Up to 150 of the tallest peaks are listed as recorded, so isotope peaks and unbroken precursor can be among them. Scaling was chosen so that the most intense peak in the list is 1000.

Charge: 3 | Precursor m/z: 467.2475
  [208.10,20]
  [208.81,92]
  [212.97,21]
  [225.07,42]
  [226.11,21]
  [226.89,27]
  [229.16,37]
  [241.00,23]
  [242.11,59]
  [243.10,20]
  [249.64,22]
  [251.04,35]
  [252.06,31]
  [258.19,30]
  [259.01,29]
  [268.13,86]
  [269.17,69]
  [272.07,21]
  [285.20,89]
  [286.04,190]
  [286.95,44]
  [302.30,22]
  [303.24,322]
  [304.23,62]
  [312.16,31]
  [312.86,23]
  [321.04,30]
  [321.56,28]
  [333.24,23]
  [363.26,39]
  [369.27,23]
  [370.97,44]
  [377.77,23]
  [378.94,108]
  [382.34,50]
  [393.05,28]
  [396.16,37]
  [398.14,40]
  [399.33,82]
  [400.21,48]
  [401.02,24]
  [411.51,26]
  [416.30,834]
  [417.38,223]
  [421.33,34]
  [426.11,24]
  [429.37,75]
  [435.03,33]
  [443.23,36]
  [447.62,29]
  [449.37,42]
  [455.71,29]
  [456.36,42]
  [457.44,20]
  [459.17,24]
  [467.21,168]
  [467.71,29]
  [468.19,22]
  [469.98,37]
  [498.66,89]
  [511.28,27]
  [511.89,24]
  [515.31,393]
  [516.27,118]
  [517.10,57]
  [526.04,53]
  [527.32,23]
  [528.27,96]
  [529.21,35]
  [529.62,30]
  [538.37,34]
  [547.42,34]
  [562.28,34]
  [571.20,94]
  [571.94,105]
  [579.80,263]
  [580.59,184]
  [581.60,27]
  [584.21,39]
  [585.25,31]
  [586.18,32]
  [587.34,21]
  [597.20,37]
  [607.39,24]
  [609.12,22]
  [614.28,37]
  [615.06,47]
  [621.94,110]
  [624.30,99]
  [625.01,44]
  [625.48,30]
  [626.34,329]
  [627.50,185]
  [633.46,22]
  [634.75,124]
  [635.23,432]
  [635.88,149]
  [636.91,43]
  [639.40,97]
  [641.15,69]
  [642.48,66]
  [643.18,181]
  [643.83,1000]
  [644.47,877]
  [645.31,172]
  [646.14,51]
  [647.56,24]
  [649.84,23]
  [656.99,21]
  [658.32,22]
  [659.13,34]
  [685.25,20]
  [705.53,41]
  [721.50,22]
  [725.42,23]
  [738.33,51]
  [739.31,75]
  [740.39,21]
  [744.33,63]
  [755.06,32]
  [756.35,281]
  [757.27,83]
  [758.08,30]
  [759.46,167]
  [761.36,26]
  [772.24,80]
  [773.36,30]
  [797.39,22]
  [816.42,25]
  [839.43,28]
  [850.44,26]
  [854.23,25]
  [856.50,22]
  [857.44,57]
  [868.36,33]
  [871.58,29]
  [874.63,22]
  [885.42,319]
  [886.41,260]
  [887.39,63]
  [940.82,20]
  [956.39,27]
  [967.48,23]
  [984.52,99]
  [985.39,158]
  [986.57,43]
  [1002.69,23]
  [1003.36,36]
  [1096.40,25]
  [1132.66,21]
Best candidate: IQRQDDEVIQR
Confidence in the match: very strong, 99%
Alternative assignments: n/a
Molecular formula: C57H98N20O21; Theoretical neutral mass: 1398.7215 Da; Error: -0.6 ppm; Intensity explained: 45%; Backbone bonds with an ion: 7 of 10; Observed mass: 1398.721 Da
Explained peaks: 208.81: y3^2; 242.11: b2; 285.20: y2-H2O; 303.24: y2; 378.94: b6^2; 399.33: y3-NH3; 416.30: y3; 417.38: y3 M+1; 515.31: y4; 516.27: y4 M+1; 579.80: y9^2; 624.30: b5-NH3; 643.83: y10^2; 644.47: y5; 645.31: y5 M+1; 756.35: b6; 757.27: b6 M+1; 759.46: y6; 885.42: b7; 984.52: b8

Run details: Sample origin: Arabidopsis thaliana. Digestion: trypsin. Spectra were acquired by HCD fragmentation; the instrument was Orbitrap Fusion. Low-resolution MS/MS; allow 0.5 m/z on fragment masses.